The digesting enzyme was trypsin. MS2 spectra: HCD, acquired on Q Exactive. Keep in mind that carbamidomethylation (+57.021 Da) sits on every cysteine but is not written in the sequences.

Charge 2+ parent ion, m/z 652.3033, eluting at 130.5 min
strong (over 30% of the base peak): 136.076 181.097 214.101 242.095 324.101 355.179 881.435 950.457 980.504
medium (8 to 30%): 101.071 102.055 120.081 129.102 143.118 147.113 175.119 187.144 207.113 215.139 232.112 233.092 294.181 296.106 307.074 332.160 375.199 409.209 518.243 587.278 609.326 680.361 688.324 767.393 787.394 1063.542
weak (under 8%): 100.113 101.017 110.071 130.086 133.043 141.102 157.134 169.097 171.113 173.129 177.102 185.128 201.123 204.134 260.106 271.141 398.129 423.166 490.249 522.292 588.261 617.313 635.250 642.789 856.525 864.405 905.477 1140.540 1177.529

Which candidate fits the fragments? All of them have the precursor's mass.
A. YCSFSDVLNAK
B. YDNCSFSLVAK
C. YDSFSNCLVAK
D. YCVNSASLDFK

Option D, YCVNSASLDFK. Matched b and y ions per candidate: 4 for A, 2 for B, 2 for C and 12 for D.

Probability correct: 99%
Fragment annotation: immonium Y = 136.076, b2 = 324.101, y8 = 881.435, y9 = 980.504, y1-18 = 129.102, y2 = 294.181, immonium F = 120.081, y1 = 147.113, y7 = 767.393, a2 = 296.106, y5 = 609.326, y3 = 409.209, y6 = 680.361, y7-18^2 = 375.199, y10 = 1140.540, y1-17 = 130.086, b3 = 423.166, y8-17 = 864.405, y4 = 522.292, immonium C(cam) = 133.043